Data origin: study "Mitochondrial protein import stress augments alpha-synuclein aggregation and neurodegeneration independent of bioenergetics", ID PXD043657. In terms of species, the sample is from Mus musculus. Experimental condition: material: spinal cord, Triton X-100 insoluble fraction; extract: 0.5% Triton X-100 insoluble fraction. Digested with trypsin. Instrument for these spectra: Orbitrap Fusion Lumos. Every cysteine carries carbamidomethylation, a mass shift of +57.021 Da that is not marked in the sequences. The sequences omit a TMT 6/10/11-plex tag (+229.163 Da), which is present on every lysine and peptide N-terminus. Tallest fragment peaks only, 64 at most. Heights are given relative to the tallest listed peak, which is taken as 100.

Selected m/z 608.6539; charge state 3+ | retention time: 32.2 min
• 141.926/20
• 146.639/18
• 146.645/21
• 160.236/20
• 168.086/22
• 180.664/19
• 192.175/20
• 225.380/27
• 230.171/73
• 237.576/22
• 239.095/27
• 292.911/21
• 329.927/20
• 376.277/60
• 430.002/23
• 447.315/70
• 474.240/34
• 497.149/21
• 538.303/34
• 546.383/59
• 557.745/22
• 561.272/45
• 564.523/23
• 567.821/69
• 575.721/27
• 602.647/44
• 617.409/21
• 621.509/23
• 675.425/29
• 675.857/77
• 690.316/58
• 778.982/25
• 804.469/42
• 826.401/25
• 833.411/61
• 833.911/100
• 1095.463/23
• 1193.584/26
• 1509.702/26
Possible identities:
#1 EDSESSREEVAK (prob. 0.99)
Modified residues: only the fixed ones | Formula: C69[13C]8H128N18[15N]2O30 | Calculated monoisotopic mass: 1822.9314 Da | Mass error: +4.6 ppm | Explained intensity: 47% | Cleavages seen: 8 of 11 | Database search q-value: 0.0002 | Protein match: Remodeling and spacing factor 1 (Rsf1, E9PWW9) | Position in protein: 674-685 | Protein's organism: Mus musculus | Observed mass: 1822.940 Da
Identified fragments:
• 141.926/20 = ?
• 146.639/18 = ?
• 146.645/21 = ?
• 160.236/20 = ?
• 168.086/22 = ?
• 180.664/19 = ?
• 192.175/20 = ?
• 225.380/27 = ?
• 230.171/73 = tag ion
• 237.576/22 = ?
• 239.095/27 = ?
• 292.911/21 = ?
• 329.927/20 = ?
• 376.277/60 = y1+
• 430.002/23 = ?
• 447.315/70 = y2+
• 474.240/34 = b2+
• 497.149/21 = ?
• 538.303/34 = ?
• 546.383/59 = y3+
• 557.745/22 = ?
• 561.272/45 = b3+
• 564.523/23 = ?
• 567.821/69 = y8++
• 575.721/27 = ?
• 602.647/44 = prec-H2O+++
• 617.409/21 = ?
• 621.509/23 = ?
• 675.425/29 = y4+
• 675.857/77 = y10++
• 690.316/58 = b4+
• 778.982/25 = ?
• 804.469/42 = y5+
• 826.401/25 = ?
• 833.411/61 = ?
• 833.911/100 = ?
• 1095.463/23 = ?
• 1193.584/26 = ?
• 1509.702/26 = ?